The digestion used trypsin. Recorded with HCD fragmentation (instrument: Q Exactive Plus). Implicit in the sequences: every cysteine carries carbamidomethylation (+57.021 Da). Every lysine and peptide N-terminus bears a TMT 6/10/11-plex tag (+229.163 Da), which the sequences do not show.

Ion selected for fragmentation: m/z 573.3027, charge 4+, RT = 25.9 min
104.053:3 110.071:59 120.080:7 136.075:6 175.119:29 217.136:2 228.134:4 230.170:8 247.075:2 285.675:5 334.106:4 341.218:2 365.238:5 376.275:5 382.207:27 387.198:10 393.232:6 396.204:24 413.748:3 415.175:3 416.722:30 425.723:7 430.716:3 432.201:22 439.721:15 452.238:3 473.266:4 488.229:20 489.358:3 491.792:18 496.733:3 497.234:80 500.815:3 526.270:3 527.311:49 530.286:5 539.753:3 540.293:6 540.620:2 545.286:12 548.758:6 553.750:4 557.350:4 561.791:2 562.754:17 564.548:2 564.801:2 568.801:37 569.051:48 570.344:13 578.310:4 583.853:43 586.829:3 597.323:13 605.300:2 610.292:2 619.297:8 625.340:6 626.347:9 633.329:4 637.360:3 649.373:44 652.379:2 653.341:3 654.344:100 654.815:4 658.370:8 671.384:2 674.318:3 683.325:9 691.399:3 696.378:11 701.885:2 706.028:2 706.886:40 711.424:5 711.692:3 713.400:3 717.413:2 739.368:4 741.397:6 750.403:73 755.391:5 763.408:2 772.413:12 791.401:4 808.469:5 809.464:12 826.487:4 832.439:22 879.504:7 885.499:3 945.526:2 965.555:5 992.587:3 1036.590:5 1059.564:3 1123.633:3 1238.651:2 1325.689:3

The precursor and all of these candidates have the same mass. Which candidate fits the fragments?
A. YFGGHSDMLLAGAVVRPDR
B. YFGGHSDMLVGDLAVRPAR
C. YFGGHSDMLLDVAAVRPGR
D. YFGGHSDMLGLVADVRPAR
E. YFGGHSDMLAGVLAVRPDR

Result: E, YFGGHSDMLAGVLAVRPDR. b and y ions with a match: 19 for A, 18 for B, 18 for C, 19 for D and 24 for E.

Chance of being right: 0.99
Ion assignments:
ion	m/z
y1	175.119
y3	387.198
y6	713.400
y7	826.487
y7++	413.748
y9++	491.792
y10++	527.311
y11++	583.853
y12++	649.373
y13++	706.886
y14++	750.403
y18+++	633.329
b1	393.232
b3	597.323
b4	654.344
b5	791.401
b5++	396.204
b6++	439.721
b7++	497.234
b8++	562.754
b9++	619.297
b10++	654.815
b11++	683.325
b18+++	706.028
y4-NH3	526.270
y5-NH3	625.340
y6-NH3	696.378
y7-H2O	808.469
y7-NH3	809.464
y9-NH3	965.555
y10-NH3	1036.590
y14-H2O++	741.397
b6-H2O++	430.716
b7-H2O++	488.229
b8-H2O++	553.750
b9-H2O++	610.292
b11-H2O++	674.318
a1	365.238
a4	626.347
a5	763.408
prec-H2O++++	568.801
prec-NH3++++	569.051
int(AGV)	228.134
int(DM)	247.075
int(SDM)	334.106
int(LAGV)	341.218
imm(M)	104.053
imm(H)	110.071
imm(F)	120.080
imm(Y)	136.075
intact tag	230.170